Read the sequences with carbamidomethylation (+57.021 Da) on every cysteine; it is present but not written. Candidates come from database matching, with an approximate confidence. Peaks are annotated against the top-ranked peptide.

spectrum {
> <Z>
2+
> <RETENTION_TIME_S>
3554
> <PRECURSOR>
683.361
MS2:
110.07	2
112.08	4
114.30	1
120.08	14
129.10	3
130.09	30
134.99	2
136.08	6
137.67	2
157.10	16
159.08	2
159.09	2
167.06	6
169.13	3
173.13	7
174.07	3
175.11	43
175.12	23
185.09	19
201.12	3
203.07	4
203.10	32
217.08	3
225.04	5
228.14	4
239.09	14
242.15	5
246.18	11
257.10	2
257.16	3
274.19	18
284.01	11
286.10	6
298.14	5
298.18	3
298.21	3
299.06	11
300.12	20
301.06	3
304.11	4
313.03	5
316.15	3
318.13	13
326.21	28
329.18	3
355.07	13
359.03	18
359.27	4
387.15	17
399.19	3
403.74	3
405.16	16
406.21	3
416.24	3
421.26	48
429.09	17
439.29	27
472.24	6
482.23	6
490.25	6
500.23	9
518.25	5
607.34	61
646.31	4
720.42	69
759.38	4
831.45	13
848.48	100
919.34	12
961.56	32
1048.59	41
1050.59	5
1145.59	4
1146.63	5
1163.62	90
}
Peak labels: F immonium 120.08, W immonium 159.09, internal-SL-CO 173.13, a2 175.11, y1 175.12, b2-H2O 185.09, internal-SL 201.12, internal-DS 203.07, b2 203.10, internal-TD 217.08, internal-LQ 242.15, y2-NH3 257.16, y2 274.19, internal-TDS-H2O 286.10, internal-DSL-H2O 298.14, b3-H2O 300.12, internal-TDS 304.11, internal-DSL 316.15, b3 318.13, internal-SLQ 329.18, b4-H2O 387.15, b4 405.16, y3 421.26, a5 490.25, b5-H2O 500.23, b5 518.25, y4 607.34, b6 646.31, y5 720.42, b7 759.38, y6-NH3 831.45, y6 848.48, y7 961.56, y8 1048.59, y9 1163.62
Candidate sequences:
1. TTDSLQLWFVR, 99%
Modifications: none | Molecular formula: C63H96N16O18 | Calculated monoisotopic mass: 1364.7089 Da | Matched intensity: 71% | From protein: Trafficking protein particle complex subunit 12 (TRAPPC12, Q8WVT3) | Position in protein: 421-431 | Protein's organism: Homo sapiens | Measured neutral mass: 1364.707 Da | Order not shown by the fragments: none

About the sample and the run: Organism of origin: Homo sapiens. Ions fragmented via HCD.